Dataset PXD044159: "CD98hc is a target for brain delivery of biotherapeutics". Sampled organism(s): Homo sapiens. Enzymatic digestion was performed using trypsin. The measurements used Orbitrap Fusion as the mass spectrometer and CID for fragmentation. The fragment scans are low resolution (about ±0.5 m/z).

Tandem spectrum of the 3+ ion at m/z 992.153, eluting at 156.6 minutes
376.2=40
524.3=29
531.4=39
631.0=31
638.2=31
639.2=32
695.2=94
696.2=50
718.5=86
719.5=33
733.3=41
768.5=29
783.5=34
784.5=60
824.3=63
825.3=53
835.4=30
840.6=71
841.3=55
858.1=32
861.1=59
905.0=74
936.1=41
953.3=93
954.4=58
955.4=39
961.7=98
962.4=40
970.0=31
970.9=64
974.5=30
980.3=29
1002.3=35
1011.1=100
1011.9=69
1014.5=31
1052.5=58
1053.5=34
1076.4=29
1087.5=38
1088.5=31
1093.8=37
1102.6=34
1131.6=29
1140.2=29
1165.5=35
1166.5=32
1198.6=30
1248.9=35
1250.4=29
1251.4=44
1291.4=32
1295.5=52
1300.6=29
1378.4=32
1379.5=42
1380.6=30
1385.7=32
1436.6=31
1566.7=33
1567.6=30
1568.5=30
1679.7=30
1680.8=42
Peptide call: [TMT6plex]-SVDPTQTEYQGMIEIVEEGDM[Oxidation]K[TMT6plex] with an M+1 precursor [90%]
Chemical formula: C121[13C]8H207N27[15N]2O46S2
Matched intensity: 46%
Cleavages seen: 13 of 21
Protein: Cold shock domain-containing protein E1 (CSDE1, O75534)
Organism: Homo sapiens
Residues the ladder does not order: S1-D3, P4-E8, Q10-G11, D20-M21
Peak assignments:
376.2=40 (y_1)
524.3=29 (unassigned)
531.4=39 (b_3)
631.0=31 (unassigned)
638.2=31 (y_3)
639.2=32 (unassigned)
695.2=94 (y_4)
696.2=50 (y_4 iso1)
718.5=86 (b_11(2+))
719.5=33 (unassigned)
733.3=41 (unassigned)
768.5=29 (unassigned)
783.5=34 (unassigned)
784.5=60 (unassigned)
824.3=63 (y_5)
825.3=53 (unassigned)
835.4=30 (unassigned)
840.6=71 (b_13(2+))
841.3=55 (unassigned)
858.1=32 (unassigned)
861.1=59 (unassigned)
905.0=74 (b_14(2+))
936.1=41 (unassigned)
953.3=93 (y_6)
954.4=58 (y_6 iso1)
955.4=39 (unassigned)
961.7=98 (b_15(2+))
962.4=40 (unassigned)
970.0=31 (unassigned)
970.9=64 (unassigned)
974.5=30 (unassigned)
980.3=29 (unassigned)
1002.3=35 (unassigned)
1011.1=100 (b_16(2+))
1011.9=69 (unassigned)
1014.5=31 (unassigned)
1052.5=58 (y_7)
1053.5=34 (y_7 iso1)
1076.4=29 (unassigned)
1087.5=38 (b_8)
1088.5=31 (b_8 iso1)
1093.8=37 (unassigned)
1102.6=34 (unassigned)
1131.6=29 (unassigned)
1140.2=29 (b_18(2+))
1165.5=35 (y_8)
1166.5=32 (y_8 iso1)
1198.6=30 (unassigned)
1248.9=35 (unassigned)
1250.4=29 (b_9)
1251.4=44 (unassigned)
1291.4=32 (unassigned)
1295.5=52 (unassigned)
1300.6=29 (unassigned)
1378.4=32 (unassigned)
1379.5=42 (unassigned)
1380.6=30 (unassigned)
1385.7=32 (unassigned)
1436.6=31 (unassigned)
1566.7=33 (b_12)
1567.6=30 (b_12 iso1)
1568.5=30 (unassigned)
1679.7=30 (b_13)
1680.8=42 (unassigned)